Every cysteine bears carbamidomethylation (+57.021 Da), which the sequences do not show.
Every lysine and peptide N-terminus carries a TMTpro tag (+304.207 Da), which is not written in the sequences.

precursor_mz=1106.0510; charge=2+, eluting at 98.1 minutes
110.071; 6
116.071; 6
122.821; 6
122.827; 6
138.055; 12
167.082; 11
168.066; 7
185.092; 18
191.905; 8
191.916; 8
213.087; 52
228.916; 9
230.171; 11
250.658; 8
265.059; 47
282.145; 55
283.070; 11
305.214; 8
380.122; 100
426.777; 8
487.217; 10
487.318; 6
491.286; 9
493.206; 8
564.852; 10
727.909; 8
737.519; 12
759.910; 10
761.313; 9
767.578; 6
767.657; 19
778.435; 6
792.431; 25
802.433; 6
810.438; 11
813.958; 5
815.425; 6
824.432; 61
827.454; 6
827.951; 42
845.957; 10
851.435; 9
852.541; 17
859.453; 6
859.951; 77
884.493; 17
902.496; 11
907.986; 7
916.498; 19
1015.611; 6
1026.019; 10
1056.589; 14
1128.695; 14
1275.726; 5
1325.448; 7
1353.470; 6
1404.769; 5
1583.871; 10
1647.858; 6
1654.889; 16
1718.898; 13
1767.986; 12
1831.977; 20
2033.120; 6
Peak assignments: 116.071 -> y_1 +P; 283.070 -> y_2 +S[Phospho]; 380.122 -> y_3 +P; 493.206 -> y_4 +L; 737.519 -> b_1 +K; 852.541 -> b_2 +D; 1015.611 -> b_3 +Y; 1128.695 -> b_4 +L; 1275.726 -> b_5 +M[Oxidation]; 1404.769 -> b_6 +E; 759.910 -> b_7 2+ +N; 1647.858 -> b_8 +E; 824.432 -> b_8 2+; 1718.898 -> b_9 +A; 859.951 -> b_9 2+; 1831.977 -> b_10 +L; 916.498 -> b_10 2+; 185.092 -> y_2-H3PO4; 265.059 -> y_2-H2O; 282.145 -> y_3-H3PO4; 815.425 -> b_8-H2O 2+; 1654.889 -> b_9-CH4SO; 851.435 -> b_9-NH3 2+; 1767.986 -> b_10-CH4SO; 907.986 -> b_10-NH3 2+; 305.214 -> tag ion
Peptide: KDYLM[Oxidation]ENEALPS[Phospho]P (prob. 0.99)
Elemental formula: C82[13C]14H154N17[15N]4O33PS; Precursor mass error: +2.1 ppm; Matched intensity: 57%; Species: Mus musculus; Measured neutral mass: 2210.087 Da; Stretches of unproven order: none

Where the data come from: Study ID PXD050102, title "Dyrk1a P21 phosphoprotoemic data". This one is from Mus musculus. Recorded for this sample: material: whole brain; time: postnatal day 21; extract: phosphopeptide immunoaffinity enrichment. Proteins were proteolysed with trypsin. Data were collected with HCD fragmentation on Orbitrap Fusion.